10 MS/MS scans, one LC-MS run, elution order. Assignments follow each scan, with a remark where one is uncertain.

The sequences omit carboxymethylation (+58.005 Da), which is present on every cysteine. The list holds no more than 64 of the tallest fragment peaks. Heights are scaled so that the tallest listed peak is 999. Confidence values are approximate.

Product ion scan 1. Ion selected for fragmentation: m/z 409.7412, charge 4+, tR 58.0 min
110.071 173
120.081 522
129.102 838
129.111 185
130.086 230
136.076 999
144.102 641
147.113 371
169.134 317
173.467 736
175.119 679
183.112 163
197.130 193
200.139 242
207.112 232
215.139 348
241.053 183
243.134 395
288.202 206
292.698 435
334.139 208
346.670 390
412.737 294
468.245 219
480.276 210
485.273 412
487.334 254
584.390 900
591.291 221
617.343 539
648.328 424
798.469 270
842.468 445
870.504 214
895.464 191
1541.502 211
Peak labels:
* 175.12 = y1
* 200.14 = y3-NH3^2+
* 292.70 = y5^2+
* 412.74 = y7-H2O^2+
* 468.25 = b4-NH3
* 485.27 = b4
* 487.33 = y4
* 584.39 = y5
* 842.47 = y7
Ranking:
1. KVEQPVIEEPALKR: good, 90%
Mods: none; Chemical formula: C73H126N20O22; Backbone bonds with an ion: 5 of 13; Species: Homo sapiens; Measured neutral mass: 1634.936 Da; Residues whose order the peaks leave open: K1-Q4, P5-I7, A11-K13

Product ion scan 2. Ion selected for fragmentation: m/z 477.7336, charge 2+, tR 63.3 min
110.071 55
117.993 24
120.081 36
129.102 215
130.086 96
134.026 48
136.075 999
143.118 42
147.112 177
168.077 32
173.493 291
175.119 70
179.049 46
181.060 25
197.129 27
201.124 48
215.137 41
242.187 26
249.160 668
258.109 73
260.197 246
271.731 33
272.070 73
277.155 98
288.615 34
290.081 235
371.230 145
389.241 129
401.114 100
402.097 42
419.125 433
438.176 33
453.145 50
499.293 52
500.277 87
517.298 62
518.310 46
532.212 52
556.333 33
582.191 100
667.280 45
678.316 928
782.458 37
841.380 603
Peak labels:
* 129.10 = y1-H2O
* 130.09 = y1-NH3
* 136.08 = Y immonium
* 147.11 = y1
* 242.19 = y2-H2O
* 249.16 = a2
* 258.11 = QE internal
* 260.20 = y2
* 277.16 = b2
* 290.08 = CQ internal
* 371.23 = y3-H2O
* 389.24 = y3
* 401.11 = CQE-H2O internal
* 419.13 = CQE internal
* 438.18 = b3
* 453.15 = YCQ internal
* 499.29 = y4-H2O
* 500.28 = y4-NH3
* 517.30 = y4
* 532.21 = CQEL internal
* 582.19 = YCQE internal
* 678.32 = y5
* 841.38 = y6
Ranking:
1. LYCQELK: firm, 99%
Mods: only the fixed ones; Chemical formula: C42H67N9O14S; Backbone bonds with an ion: 6 of 6; Species: Homo sapiens; Measured neutral mass: 953.453 Da; Residues whose order the peaks leave open: none

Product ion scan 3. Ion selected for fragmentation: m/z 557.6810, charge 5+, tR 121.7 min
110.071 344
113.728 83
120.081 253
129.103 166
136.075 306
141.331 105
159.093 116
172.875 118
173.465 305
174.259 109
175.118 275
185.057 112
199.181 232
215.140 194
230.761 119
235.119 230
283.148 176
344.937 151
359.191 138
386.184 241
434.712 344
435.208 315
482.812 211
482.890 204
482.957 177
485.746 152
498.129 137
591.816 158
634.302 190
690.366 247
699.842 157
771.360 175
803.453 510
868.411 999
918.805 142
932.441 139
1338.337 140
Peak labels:
* 110.07 = H immonium
* 159.09 = W immonium
* 175.12 = y1
* 386.18 = y6^2+
* 434.71 = y7^2+
* 634.30 = y5
* 771.36 = y6
* 868.41 = y7
Ranking:
1. M[+15.9949]EIVDHALHALTDEVIIPHSGWER: tentative, 60%
2. none of these: tentative, 40%
Measured neutral mass: 2783.369 Da

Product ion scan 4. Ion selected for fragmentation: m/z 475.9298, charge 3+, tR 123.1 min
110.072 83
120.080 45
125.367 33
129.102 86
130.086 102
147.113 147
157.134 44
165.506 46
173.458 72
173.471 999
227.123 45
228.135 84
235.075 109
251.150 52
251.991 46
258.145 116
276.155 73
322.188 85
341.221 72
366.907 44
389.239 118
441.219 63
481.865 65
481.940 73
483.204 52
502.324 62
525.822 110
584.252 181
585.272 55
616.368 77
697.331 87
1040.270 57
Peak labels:
* 110.07 = H immonium
* 129.10 = y1-H2O
* 130.09 = y1-NH3
* 147.11 = y1
* 235.08 = a2
* 258.15 = y2-H2O
* 276.16 = y2
* 322.19 = LHA internal
* 341.22 = ILN internal
* 389.24 = y3
* 483.20 = CLHA internal
* 502.32 = y4
* 525.82 = y9^2+
* 584.25 = b5
* 616.37 = y5
* 697.33 = b6
Ranking:
1. TCLHAILNILEK: firm, 99%
Mods: only the fixed ones; Chemical formula: C63H108N16O19S; Backbone bonds with an ion: 8 of 11; Species: Homo sapiens; Measured neutral mass: 1424.768 Da; Residues whose order the peaks leave open: T1-L3, H4-A5

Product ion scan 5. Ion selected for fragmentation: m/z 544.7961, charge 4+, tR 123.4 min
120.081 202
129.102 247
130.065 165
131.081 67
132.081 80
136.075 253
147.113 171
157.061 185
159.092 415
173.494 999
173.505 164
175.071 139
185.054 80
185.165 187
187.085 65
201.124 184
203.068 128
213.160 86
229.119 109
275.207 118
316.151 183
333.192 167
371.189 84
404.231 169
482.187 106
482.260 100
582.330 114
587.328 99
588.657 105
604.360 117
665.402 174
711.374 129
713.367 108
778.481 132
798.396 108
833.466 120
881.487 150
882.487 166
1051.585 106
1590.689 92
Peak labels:
* 129.10 = y1-H2O
* 136.08 = Y immonium
* 147.11 = y1
* 159.09 = W immonium
* 175.07 = a2
* 185.05 = b2-H2O
* 203.07 = b2
* 275.21 = y2
* 316.15 = b3
* 665.40 = y5
* 778.48 = y6
* 881.49 = y14^2+
* 1051.59 = y8
Ranking:
1. SDLVPKENLESWLNYLKK: good, 90%
Mods: none; Chemical formula: C100H158N24O30; Backbone bonds with an ion: 8 of 17; Species: Homo sapiens; Measured neutral mass: 2175.155 Da; Residues whose order the peaks leave open: S1-D2, P5-E10, S11-W12, N14-L16

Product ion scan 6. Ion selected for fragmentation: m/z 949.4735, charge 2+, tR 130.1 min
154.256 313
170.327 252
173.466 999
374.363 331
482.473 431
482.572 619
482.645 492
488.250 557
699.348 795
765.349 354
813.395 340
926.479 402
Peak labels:
* 488.25 = y4
* 699.35 = y6
* 813.40 = y7
* 926.48 = y8
Ranking:
1. GLQQLASCLLNPNPSER: good, 90%
Mods: only the fixed ones; Chemical formula: C79H132N24O28S; Backbone bonds with an ion: 4 of 16; Species: Homo sapiens; Measured neutral mass: 1896.932 Da; Residues whose order the peaks leave open: G1-L9, P12-N13, P14-R17

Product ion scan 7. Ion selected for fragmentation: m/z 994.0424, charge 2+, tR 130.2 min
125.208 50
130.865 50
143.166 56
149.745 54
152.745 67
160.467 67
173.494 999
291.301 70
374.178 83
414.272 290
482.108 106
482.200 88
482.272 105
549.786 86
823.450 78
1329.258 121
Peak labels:
* 374.18 = b3
* 414.27 = y4
Ranking:
1. LCVVATNVAETSLTIPGIK: tentative, 60%
2. none of these: tentative, 40%
Measured neutral mass: 1986.070 Da

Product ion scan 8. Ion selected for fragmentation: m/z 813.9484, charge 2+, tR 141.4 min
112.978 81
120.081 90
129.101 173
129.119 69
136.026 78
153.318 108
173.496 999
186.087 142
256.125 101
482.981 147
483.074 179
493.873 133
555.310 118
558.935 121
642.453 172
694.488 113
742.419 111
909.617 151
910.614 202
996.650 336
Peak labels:
* 129.10 = y1-H2O
* 186.09 = b2
* 642.45 = y6
* 909.62 = y9
* 996.65 = y10
Ranking:
1. NAGNCLSPAVIVGLLK: good, 90%
Mods: only the fixed ones; Chemical formula: C71H123N19O22S; Backbone bonds with an ion: 4 of 15; Species: Homo sapiens; Measured neutral mass: 1625.882 Da; Residues whose order the peaks leave open: N1-A2, G3-L6, P8-V10, I11-K16

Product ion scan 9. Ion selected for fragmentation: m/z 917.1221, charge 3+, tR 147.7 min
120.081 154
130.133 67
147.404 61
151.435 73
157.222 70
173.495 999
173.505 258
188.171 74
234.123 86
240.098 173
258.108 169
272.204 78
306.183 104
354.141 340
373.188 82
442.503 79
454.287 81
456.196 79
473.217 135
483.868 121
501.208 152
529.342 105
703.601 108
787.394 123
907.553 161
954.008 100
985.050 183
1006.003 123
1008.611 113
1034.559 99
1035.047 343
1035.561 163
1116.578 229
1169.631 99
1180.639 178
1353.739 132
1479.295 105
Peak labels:
* 120.08 = F immonium
* 240.10 = b2-H2O
* 258.11 = b2
* 354.14 = b3-H2O
* 454.29 = y7^2+
* 501.21 = b4-H2O
* 529.34 = y4
* 907.55 = y7
* 954.01 = y16-NH3^2+
* 1008.61 = y8
* 1034.56 = y18^2+
* 1169.63 = y9
* 1180.64 = y20-H2O^2+
* 1353.74 = y11
Ranking:
1. EQNFYGSQESIIALCTHLQQLIR: good, 90%
Mods: only the fixed ones; Chemical formula: C120H189N33O39S; Backbone bonds with an ion: 7 of 22; Species: Homo sapiens; Measured neutral mass: 2748.344 Da; Residues whose order the peaks leave open: E1-Q2, N3-Y5, G6-I12, A13-L14, H17-Q19, Q20-R23

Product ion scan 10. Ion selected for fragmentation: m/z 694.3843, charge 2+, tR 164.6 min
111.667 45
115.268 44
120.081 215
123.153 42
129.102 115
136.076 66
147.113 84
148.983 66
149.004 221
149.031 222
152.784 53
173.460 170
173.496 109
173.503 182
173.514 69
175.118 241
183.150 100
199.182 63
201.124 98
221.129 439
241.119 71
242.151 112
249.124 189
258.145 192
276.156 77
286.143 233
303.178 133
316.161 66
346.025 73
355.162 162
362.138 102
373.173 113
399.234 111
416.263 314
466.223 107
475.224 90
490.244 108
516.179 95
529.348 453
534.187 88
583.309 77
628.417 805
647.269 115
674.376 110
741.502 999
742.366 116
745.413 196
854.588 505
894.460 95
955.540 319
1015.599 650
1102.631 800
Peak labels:
* 175.12 = y1
* 201.12 = LS internal
* 242.15 = LQ internal
* 258.15 = a3
* 286.14 = b3
* 303.18 = y2
* 355.16 = b4-H2O
* 362.14 = LSC internal
* 373.17 = b4
* 399.23 = y3-NH3
* 416.26 = y3
* 475.22 = LSCL internal
* 516.18 = b5-H2O
* 529.35 = y4
* 534.19 = b5
* 628.42 = y5
* 647.27 = b6
* 741.50 = y6
* 854.59 = y7
* 1015.60 = y8
* 1102.63 = y9
Ranking:
1. DGLSCLIVLLQR: firm, 99%
Mods: only the fixed ones; Chemical formula: C60H106N16O19S; Backbone bonds with an ion: 9 of 11; Species: Homo sapiens; Measured neutral mass: 1386.754 Da; Residues whose order the peaks leave open: D1-L3

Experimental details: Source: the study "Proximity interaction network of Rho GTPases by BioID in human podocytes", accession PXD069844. Organism(s): Homo sapiens. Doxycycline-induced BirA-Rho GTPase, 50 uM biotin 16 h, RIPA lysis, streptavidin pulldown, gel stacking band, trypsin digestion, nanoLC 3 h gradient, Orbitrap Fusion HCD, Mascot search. The sample: material: immortalized podocytes, streptavidin pulldown. Proteins were subjected to digestion with trypsin. Mass spectrometer used: Orbitrap Fusion.